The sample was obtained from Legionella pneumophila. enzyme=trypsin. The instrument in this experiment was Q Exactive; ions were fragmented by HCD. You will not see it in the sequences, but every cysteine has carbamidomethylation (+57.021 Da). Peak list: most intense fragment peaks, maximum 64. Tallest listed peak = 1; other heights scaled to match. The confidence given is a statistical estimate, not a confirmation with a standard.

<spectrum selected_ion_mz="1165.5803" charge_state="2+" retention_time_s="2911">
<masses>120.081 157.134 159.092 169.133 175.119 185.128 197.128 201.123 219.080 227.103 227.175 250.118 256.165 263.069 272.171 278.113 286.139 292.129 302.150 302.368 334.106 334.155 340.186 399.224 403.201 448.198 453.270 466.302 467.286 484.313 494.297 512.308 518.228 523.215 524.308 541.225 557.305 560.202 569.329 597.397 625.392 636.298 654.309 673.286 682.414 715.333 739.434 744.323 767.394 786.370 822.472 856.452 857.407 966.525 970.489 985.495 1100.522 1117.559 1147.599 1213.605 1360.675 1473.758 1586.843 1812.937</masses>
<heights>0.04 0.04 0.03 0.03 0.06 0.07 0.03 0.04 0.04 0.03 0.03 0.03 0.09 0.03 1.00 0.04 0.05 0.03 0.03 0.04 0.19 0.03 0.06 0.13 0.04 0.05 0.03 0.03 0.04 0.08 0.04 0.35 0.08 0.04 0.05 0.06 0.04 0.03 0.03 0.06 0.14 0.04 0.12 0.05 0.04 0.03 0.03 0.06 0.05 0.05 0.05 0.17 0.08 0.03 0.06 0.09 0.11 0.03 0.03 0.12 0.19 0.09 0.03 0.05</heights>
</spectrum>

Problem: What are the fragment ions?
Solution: {"175.119": "y1 +R", "272.171": "y2 +P", "557.305": "y5 +GLD", "856.452": "y8 +PTT", "985.495": "y9 +E", "1100.522": "y10 +D", "1213.605": "y11 +L", "1360.675": "y12 +F", "1473.758": "y13 +L", "1586.843": "y14 +L", "1812.937": "y16 +PE", "185.128": "b2 +AI", "256.165": "b3 +A", "403.201": "b4 +M(ox)", "518.228": "b5 +D", "744.323": "b7 +PE", "857.407": "b8 +L", "970.489": "b9 +L", "1117.559": "b10 +F", "157.134": "a2", "219.080": "int AM(ox)", "227.103": "int PE", "227.175": "int LL", "263.069": "int M(ox)D", "286.139": "int GLD", "334.106": "int AM(ox)D", "340.186": "int PEL", "453.270": "int PELL", "120.081": "imm F"}

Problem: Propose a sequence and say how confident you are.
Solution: AIAM(ox)DPELLFLDEPTTGLDPR (99%)

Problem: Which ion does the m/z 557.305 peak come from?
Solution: m/z: 557.305 | Ion: y5 | Description: the last 5 residues (GLDPR), charge 1+

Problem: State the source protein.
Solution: ATP-binding cassette domain-containing protein (ttg2A_2, A0A129CZR0), residues 156 to 176 (other genes whose proteins hold it: 4).

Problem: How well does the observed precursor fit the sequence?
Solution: The expected m/z is 1165.5829, making the error -2.2 ppm.